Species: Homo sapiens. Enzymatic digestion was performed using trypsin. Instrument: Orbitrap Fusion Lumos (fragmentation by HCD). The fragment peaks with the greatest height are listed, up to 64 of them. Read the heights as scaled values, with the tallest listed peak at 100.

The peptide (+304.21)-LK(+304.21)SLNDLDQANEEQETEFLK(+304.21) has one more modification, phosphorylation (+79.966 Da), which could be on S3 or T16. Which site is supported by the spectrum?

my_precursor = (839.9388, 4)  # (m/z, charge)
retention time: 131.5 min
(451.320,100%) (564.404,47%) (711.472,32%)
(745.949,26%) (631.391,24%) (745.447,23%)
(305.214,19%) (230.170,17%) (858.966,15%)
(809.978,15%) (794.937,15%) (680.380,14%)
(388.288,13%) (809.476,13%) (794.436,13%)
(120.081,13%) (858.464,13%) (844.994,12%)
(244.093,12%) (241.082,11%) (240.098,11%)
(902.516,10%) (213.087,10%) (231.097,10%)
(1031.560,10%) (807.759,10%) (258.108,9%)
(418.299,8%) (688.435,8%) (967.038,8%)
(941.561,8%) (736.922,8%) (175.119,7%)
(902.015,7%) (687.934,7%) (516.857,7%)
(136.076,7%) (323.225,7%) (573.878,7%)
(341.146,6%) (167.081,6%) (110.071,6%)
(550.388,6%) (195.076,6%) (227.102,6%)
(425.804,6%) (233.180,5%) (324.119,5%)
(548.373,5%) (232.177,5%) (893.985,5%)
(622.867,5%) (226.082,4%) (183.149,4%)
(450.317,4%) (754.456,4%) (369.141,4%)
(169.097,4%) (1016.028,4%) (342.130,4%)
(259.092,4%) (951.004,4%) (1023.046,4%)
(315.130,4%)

Localization to S3 is in line with b6++ at 680.380, b8++ at 794.436 and b9++ at 858.464; localization to T16 is not. The modification is placed on S3, which gives (+304.21)-LK(+304.21)S(+79.97)LNDLDQANEEQETEFLK(+304.21).

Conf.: 99%
Annotated peaks: y1+ 451.320 | y2+ 564.404 | y3+ 711.472 | y5+ 941.561 | b1+ 418.299 | b2++ 425.804 | b5++ 622.867 | b6++ 680.380 | b7++ 736.922 | b8++ 794.436 | b9++ 858.464 | b10++ 893.985 | b11++ 951.004 | b4-H3PO4++ 516.857 | b5-H3PO4++ 573.878 | b6-H3PO4++ 631.391 | b7-H3PO4++ 687.934 | b8-H3PO4++ 745.447 | b9-H3PO4++ 809.476 | b10-H3PO4++ 844.994 | b11-H3PO4++ 902.015 | internal ET-H2O 213.087 | internal ET 231.097 | internal EQ-H2O 240.098 | internal EE-H2O 241.082 | internal DQ 244.093 | internal EQ 258.108 | internal EE 259.092 | internal DQA 315.130 | immonium F 120.081 | tag ion 305.214 | b7-H3PO4++ isotope 688.435 | b8-H3PO4++ isotope 745.949 | b8++ isotope 794.937 | b9-H3PO4++ isotope 809.978 | b9++ isotope 858.966 | b11-H3PO4++ isotope 902.516